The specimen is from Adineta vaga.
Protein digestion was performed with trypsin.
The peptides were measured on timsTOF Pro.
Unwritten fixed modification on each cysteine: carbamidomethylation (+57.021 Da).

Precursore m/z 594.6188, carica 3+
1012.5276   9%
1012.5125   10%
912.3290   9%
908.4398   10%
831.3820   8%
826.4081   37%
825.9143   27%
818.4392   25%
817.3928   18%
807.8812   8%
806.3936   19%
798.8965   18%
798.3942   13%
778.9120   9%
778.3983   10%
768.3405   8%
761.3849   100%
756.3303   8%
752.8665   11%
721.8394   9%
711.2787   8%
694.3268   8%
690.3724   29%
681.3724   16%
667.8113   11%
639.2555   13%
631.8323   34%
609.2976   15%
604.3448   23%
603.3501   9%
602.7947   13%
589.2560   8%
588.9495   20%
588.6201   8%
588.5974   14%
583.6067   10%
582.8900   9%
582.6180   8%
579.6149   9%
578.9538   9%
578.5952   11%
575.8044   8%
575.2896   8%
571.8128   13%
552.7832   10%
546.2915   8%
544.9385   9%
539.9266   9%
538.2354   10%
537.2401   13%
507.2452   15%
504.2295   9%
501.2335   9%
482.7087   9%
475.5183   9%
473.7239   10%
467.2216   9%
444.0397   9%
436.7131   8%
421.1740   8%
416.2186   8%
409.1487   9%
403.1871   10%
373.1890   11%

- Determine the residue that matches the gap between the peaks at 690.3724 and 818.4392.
  The match is glutamine (Q): gap 128.0668, residue mass 128.0586.

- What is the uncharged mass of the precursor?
  The expression (m/z − 1.00728) × 3 evaluates to 1780.835 Da.

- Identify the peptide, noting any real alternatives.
  * MECVLHGHQSGINATK (prob. 99%)

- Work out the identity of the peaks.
  int CVL 373.19
y4-NH3 416.22
b8 2+ 482.71
b9-NH3 2+ 538.24
y11 2+ 575.29
precursor-H2O 3+ 588.62
precursor-NH3 3+ 588.95
y6 603.35
y12 2+ 631.83
y13 2+ 681.37
y7 690.37
y14-NH3 2+ 752.87
y14 2+ 761.38
y15-NH3 2+ 817.39
y8 818.44
y15 2+ 825.91
y10 1012.51

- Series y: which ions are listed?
  y6, y7, y8, y10, y11, y12, y13, y14 and y15.

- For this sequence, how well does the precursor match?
  -0.2 ppm, based on a calculated m/z of 594.6189.

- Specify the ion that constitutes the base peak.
  m/z: 761.3849 | Ion: y14 2+ | Description: the last 14 residues (CVLHGHQSGINATK), charge 2+